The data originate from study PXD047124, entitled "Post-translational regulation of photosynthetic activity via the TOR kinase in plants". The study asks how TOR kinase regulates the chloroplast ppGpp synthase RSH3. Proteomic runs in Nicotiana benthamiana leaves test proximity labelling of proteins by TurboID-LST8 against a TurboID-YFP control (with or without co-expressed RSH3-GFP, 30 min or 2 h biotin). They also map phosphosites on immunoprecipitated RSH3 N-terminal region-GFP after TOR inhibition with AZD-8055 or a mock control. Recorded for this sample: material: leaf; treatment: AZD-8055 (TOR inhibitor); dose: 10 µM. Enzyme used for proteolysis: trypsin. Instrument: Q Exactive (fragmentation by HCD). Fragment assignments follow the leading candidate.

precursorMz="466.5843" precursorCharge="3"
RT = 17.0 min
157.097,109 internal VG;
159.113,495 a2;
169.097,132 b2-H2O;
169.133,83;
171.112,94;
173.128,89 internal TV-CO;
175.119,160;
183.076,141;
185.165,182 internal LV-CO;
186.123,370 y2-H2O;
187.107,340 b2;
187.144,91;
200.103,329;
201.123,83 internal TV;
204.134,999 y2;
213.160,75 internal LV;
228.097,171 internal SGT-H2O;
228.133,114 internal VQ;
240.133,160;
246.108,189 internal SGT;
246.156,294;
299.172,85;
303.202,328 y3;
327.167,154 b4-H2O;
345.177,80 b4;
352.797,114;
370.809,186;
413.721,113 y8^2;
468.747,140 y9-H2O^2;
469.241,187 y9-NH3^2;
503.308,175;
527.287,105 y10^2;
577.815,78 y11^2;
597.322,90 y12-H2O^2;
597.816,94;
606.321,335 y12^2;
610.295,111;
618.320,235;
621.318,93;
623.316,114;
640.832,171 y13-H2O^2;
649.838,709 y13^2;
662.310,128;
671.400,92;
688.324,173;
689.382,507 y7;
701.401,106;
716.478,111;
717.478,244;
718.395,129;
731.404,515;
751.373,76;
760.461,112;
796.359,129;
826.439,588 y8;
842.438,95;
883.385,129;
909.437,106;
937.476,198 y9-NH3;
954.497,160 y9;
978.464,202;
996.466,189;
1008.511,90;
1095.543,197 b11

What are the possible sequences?
VSGTVQHGESLVGK
Probability correct: 0.99

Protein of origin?
Neurofilament heavy polypeptide isoform X1 (LOC104245078, A0A1U7Y487, Nicotiana sylvestris), residues 657 to 670.

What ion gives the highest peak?
At m/z 204.134 the ion is y2, which denotes the last 2 residues (GK), charge 1+.

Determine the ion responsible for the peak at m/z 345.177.
The m/z 345.177 peak is b4, meaning the first 4 residues (VSGT), charge 1+.

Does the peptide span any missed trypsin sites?
Zero.